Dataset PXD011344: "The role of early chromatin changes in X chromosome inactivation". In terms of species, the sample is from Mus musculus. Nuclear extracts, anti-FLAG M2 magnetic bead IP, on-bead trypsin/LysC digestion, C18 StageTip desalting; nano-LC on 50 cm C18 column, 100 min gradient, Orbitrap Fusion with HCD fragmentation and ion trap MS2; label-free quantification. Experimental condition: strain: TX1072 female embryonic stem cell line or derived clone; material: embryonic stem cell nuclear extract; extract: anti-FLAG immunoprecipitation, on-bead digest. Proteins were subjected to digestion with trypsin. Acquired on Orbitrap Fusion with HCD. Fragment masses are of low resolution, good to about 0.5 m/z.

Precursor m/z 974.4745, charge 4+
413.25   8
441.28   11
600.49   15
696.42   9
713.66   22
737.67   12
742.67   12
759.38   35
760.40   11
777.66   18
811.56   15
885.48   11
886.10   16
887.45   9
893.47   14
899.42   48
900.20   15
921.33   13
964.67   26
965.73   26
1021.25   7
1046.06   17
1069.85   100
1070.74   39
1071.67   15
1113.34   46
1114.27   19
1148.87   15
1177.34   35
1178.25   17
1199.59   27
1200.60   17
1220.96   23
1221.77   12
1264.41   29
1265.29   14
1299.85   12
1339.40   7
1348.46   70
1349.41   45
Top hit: unknown